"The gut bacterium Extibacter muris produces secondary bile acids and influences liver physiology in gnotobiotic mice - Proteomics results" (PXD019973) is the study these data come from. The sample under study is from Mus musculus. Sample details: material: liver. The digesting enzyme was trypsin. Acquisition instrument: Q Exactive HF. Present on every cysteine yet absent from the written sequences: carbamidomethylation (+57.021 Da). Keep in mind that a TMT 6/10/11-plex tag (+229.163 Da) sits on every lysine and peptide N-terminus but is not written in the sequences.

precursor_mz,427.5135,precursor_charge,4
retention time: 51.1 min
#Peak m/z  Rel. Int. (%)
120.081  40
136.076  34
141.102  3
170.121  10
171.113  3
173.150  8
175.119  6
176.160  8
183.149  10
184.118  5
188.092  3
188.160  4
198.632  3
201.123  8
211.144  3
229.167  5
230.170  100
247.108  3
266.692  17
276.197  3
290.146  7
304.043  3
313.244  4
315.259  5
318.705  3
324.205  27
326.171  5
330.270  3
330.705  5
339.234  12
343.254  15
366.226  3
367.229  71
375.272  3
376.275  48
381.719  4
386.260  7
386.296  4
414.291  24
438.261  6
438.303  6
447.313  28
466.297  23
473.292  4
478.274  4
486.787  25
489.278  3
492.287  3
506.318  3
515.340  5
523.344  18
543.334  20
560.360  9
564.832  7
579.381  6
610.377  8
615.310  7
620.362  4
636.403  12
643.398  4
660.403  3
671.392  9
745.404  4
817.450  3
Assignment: HVLGVPLDDRK
Confidence: 0.99
Competing matches: none close
Theoretical neutral mass: 1706.0245 Da; Mass error: +0.2 ppm; Matched intensity: 51%; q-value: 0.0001; From protein: Solute carrier family 2, facilitated glucose transporter member 2 (Slc2a2, P14246); Location: 44-54; Measured neutral mass: 1706.025 Da; Order not fixed by the main ion series: none
Assignments: 184.118 = b1(2+), 230.170 = whole tag, 266.692 = y2(2+), 318.705 = b4(2+), 324.205 = y3(2+), 326.171 = PLD internal, 339.234 = a1, 367.229 = b1, 376.275 = y1, 381.719 = y4(2+), 438.261 = y5(2+), 438.303 = a2, 466.297 = b2, 478.274 = y6-NH3(2+), 486.787 = y6(2+), 564.832 = y8(2+), 579.381 = b3, 636.403 = b4, 745.404 = y4-NH3